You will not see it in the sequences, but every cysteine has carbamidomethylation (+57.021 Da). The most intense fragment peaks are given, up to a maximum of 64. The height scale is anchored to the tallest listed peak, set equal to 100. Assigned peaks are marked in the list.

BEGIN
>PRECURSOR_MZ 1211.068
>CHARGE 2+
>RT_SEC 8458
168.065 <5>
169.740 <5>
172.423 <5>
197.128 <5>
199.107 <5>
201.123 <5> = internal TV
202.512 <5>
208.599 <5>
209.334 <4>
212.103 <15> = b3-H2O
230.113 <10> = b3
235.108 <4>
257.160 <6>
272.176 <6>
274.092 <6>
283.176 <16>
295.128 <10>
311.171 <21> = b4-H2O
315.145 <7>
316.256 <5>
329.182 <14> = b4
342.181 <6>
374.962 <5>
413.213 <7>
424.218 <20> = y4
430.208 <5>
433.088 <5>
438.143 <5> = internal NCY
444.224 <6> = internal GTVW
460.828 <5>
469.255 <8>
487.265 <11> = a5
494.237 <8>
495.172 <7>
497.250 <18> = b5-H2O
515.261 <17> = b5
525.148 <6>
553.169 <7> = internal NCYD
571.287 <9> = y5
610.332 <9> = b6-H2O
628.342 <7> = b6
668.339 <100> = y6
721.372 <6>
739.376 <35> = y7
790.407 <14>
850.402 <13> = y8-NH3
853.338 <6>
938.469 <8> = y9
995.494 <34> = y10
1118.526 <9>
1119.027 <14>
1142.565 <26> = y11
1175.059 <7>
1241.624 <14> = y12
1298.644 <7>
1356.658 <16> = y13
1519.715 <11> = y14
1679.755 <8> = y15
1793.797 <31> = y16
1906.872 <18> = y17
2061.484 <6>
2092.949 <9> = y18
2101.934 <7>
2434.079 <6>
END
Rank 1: AGTVWINCYDVFGAQAPFGGYK [secure, 99%]
Modified residues: only the fixed ones | Molecular formula: C113H157N27O31S | Matched intensity: 68% | Backbone bonds with an ion: 15 of 21 | Protein's organism: Sparus aurata

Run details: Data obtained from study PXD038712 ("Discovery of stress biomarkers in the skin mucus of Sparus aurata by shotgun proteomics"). The sample was taken from Sparus aurata. Experimental condition: material: skin mucus; treatment: hypoxia. Digest: trypsin. The mass spectrometer was Q Exactive.